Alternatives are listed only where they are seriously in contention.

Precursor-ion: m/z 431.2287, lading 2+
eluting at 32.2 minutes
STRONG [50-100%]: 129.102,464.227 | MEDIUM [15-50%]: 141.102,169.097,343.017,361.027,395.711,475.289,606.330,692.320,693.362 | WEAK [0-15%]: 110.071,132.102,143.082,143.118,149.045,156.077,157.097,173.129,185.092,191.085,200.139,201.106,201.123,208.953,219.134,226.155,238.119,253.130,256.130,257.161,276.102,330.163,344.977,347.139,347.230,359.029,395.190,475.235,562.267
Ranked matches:
1. APSMGAKSL	99%
Calculated monoisotopic mass: 860.4426 Da | Error: +0.3 ppm | Share of listed intensity explained: 39% | Observed mass: 860.443 Da | Order taken from the database: G5-A6
Peak identities:
132.102 → y1 +L
219.134 → y2 +S
347.230 → y3 +K
475.289 → y5 +GA
606.330 → y6 +M
693.362 → y7 +S
395.711 → y8 2+ +P
169.097 → b2 +AP
256.130 → b3 +S
201.123 → y2-H2O
238.119 → b3-H2O
141.102 → a2
257.161 → int. GAK
276.102 → int. SMG
347.139 → int. SMGA

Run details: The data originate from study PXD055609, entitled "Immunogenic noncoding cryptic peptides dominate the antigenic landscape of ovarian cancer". The sample derives from Homo sapiens. The study asks whether HLA class I presents immunogenic cryptic peptides from noncoding genomic regions in ovarian cancer. HLA-I immunopeptidomics combined with RNA sequencing was applied to five metastatic ovarian tumors, and prioritized cryptic peptides were tested for stimulation of autologous CD8+ T cells. The sample: clinical group: metastatic ovarian cancer; extract: HLA class I immunopeptidome. Keep in mind that nobody digested this sample with a protease before measuring it. Which instrument and fragmentation? Orbitrap Eclipse and HCD.